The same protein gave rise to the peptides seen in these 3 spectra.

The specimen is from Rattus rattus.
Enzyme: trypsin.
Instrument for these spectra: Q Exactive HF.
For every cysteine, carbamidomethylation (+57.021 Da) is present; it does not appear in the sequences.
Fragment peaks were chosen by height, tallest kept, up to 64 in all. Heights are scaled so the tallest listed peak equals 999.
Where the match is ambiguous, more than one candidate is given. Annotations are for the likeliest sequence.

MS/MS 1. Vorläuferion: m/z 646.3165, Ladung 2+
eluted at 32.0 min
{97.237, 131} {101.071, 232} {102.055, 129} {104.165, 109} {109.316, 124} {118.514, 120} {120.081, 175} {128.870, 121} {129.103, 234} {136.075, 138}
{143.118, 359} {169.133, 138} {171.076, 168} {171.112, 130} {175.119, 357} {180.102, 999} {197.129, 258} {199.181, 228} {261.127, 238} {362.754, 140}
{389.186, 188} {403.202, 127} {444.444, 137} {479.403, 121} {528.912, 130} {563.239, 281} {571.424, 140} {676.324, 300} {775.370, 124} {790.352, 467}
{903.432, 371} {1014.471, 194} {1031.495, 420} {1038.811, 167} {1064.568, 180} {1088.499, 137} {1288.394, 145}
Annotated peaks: imm(Q) at 101.071, y1 at 175.119, b2-CH4SO at 197.129, b2 at 261.127, b3 at 389.186, y3 at 403.202, y4 at 563.239, y5 at 676.324, y6 at 790.352, y7 at 903.432, y8-NH3 at 1014.471, y8 at 1031.495
Best match: LM[Oxidation]QLNLCNNR, high, 99%

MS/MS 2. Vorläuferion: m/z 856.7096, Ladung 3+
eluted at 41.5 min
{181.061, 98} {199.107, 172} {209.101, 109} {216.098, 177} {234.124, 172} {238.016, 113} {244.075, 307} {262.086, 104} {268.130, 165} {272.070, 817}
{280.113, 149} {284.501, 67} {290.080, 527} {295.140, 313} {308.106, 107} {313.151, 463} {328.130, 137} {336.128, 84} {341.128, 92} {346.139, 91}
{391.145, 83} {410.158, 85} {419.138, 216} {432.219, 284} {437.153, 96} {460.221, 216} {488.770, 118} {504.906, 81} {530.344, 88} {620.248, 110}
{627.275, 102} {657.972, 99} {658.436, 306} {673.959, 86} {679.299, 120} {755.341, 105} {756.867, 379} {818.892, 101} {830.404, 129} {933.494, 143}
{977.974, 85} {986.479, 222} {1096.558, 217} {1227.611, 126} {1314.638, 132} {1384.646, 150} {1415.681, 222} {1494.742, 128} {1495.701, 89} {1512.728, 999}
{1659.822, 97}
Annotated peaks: internal PT at 199.107, internal TN at 216.098, a2 at 262.086, b2-H2O at 272.070, internal CF-CO at 280.113, b2 at 290.080, internal PTN-H2O at 295.140, internal CF at 308.106, internal PTN at 313.151, b3-H2O at 419.138, b3 at 437.153, internal PTNF at 460.221, y5 at 658.436, y12^2+ at 756.867, y13^2+ at 830.404, y7 at 933.494, y16-NH3^2+ at 977.974, y16^2+ at 986.479, y8 at 1096.558, y9 at 1227.611, y10 at 1314.638, y11 at 1415.681, y12-H2O at 1494.742, y12-NH3 at 1495.701, y12 at 1512.728, y13 at 1659.822
Best match: ECFCPTNFPTSMYCDNRKLK, high, 99%

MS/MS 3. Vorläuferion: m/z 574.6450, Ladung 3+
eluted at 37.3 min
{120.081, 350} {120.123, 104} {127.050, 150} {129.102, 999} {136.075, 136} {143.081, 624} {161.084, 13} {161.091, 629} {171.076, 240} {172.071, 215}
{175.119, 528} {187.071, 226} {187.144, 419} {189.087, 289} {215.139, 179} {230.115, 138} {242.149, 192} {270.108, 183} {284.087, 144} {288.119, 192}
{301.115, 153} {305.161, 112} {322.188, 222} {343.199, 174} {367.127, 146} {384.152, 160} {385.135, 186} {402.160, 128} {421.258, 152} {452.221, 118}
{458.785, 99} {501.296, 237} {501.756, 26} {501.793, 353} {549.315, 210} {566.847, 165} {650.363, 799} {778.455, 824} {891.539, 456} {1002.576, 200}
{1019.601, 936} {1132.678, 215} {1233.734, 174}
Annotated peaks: imm(F) at 120.081, a2 at 161.091, b2-H2O at 171.076, internal NG at 172.071, y1 at 175.119, internal GE at 187.071, internal TI-CO at 187.144, b2 at 189.087, internal TI at 215.139, internal TQ at 230.115, internal IQ at 242.149, internal GET-H2O at 270.108, internal GET at 288.119, internal NGE at 301.115, y2-NH3 at 305.161, y2 at 322.188, internal TIQ at 343.199, internal TNGE at 402.160, y3 at 421.258, y8-H2O^2+ at 501.296, y8-NH3^2+ at 501.793, y4 at 549.315, y9^2+ at 566.847, y5 at 650.363, y6 at 778.455, y7 at 891.539, y8-NH3 at 1002.576, y8 at 1019.601, y9 at 1132.678, y10 at 1233.734
Best match: STNGETIQLKTQVFR, high, 99%

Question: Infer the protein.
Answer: Osteomodulin (Omd, Q9Z1S7, Rattus norvegicus).

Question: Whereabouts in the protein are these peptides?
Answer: ECFCPTNFPTSMYCDNRKLK (65-84), LMQLNLCNNR (214-223), STNGETIQLKTQVFR (367-381).

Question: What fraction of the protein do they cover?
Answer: Residue count: 45 covered of 423 total (11%).